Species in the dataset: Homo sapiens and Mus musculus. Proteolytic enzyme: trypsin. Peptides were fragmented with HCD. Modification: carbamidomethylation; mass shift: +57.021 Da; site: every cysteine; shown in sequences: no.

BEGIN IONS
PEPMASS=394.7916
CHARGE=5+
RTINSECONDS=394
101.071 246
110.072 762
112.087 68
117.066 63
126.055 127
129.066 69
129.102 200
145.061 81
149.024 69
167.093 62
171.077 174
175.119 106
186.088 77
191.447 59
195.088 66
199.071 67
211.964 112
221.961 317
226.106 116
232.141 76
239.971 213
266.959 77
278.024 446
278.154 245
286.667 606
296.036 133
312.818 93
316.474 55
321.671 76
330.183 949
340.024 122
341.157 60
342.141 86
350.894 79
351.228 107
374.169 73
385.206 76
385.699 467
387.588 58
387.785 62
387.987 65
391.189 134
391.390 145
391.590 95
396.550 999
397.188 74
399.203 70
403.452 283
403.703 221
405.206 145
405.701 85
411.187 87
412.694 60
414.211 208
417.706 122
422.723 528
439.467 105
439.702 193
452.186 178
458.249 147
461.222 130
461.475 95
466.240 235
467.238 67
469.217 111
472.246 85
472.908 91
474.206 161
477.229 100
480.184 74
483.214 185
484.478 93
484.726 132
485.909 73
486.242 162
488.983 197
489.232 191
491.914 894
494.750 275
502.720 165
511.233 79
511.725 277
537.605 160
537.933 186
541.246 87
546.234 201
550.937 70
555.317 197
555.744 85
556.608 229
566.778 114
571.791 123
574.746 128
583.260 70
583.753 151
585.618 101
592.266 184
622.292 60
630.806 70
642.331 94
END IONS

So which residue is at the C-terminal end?
Arginine (R).

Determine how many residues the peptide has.
A total of 20 residues.

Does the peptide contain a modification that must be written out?
No modification to report.

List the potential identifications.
{"QSSGHGRQGSGSGQSPSRGR": "high"}

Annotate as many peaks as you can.
101.071 -> a1, 110.072 -> imm(H), 112.087 -> imm(R-NH3), 117.066 -> int. SG-CO, 145.061 -> int. SG, 167.093 -> int. GH-CO, 175.119 -> y1, 186.088 -> int. QG, 191.447 -> y5 3+, 195.088 -> int. GH, 199.071 -> b2-NH3, 232.141 -> y2, 278.154 -> y5-NH3 2+, 286.667 -> y5 2+, 321.671 -> y6-NH3 2+, 330.183 -> y6 2+, 342.141 -> b4-H2O, 385.206 -> y7-H2O 2+, 385.699 -> y7-NH3 2+, 391.189 -> prec-H2O 5+, 391.390 -> prec-NH3 5+, 391.590 -> prec-NH3 5+ isotope, 411.187 -> b8-NH3 2+, 414.211 -> y8-NH3 2+, 422.723 -> y8 2+, 439.702 -> b9-NH3 2+, 458.249 -> y4-NH3, 466.240 -> y9 2+, 472.908 -> y14 3+, 480.184 -> b5-NH3, 483.214 -> b10-NH3 2+, 486.242 -> y10-NH3 2+, 491.914 -> y15 3+, 494.750 -> y10 2+, 511.233 -> b11-H2O 2+, 511.725 -> b11-NH3 2+, 537.605 -> y16 3+, 556.608 -> y17 3+, 566.778 -> y12 2+, 583.260 -> b13-H2O 2+, 583.753 -> b13-NH3 2+, 585.618 -> y18 3+, 592.266 -> b13 2+, 622.292 -> y13-NH3 2+, 630.806 -> y13 2+, 642.331 -> y6-NH3